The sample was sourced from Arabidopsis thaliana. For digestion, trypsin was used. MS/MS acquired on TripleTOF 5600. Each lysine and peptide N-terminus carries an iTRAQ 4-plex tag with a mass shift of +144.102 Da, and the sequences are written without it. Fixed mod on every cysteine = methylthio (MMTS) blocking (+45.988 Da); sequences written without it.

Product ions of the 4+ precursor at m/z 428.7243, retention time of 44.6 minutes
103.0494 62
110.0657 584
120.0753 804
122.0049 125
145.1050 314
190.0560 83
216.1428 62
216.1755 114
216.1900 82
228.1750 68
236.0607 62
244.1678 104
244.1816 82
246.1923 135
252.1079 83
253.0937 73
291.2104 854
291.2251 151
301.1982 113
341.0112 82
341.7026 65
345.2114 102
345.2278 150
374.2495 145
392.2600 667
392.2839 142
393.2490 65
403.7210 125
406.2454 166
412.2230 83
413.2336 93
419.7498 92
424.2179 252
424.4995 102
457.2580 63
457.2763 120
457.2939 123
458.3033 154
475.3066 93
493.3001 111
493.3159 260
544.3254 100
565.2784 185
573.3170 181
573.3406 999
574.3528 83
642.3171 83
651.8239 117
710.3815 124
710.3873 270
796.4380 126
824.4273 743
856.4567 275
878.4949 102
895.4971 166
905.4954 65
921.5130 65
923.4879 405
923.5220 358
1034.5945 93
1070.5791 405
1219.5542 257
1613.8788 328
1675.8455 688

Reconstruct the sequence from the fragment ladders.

A precursor at m/z 428.7243 with charge 4+ means a neutral mass of 1710.868 Da.

y series, C-terminal residue first, counted from water plus a proton (19.018):
y1 291.2104: +272.1926 = K(+144.10)
y2 392.2600: +101.0496 = T
y3 493.3159: +101.0559 = T
y4 642.3171: +149.0012 = C(+45.99)
Interval from the last y ion to the full peptide (MH+): 1069.56 = an unresolved gap

b series, read from the N-terminus, beginning at a proton (1.007):
b1 244.1816: +243.1743 = V with the terminal +144.10
b2 345.2278: +101.0462 = T
b3 458.3033: +113.0755 = L/I
b4 573.3406: +115.0373 = D
b5 710.3873: +137.0467 = H
b6 824.4273: +114.0400 = N
b8 1070.5791: +246.1518 = a mass that would fit F + V

So far the sequence reads VTLDHN<246.1518>CTTK, with masses in place of the unread parts. L = Leu or Ile.

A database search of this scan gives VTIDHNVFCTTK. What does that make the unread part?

246.1518 Da is VF, whose residues add up to 246.137.
Calculated mass 1710.868 Da; observed 1710.868 Da.

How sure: high, 99%
Labelled peaks: {"244.1816": "b_1", "252.1079": "int. HN", "253.0937": "int. DH", "291.2104": "y_1", "345.2278": "b_2", "374.2495": "y_2-H2O", "392.2600": "y_2", "403.7210": "b_6-H2O++", "424.2179": "precursor-H2O++++", "458.3033": "b_3", "475.3066": "y_3-H2O", "493.3159": "y_3", "573.3406": "b_4", "642.3171": "y_4", "710.3873": "b_5", "824.4273": "b_6", "905.4954": "b_7-H2O", "923.5220": "b_7", "1070.5791": "b_8", "1219.5542": "b_9"}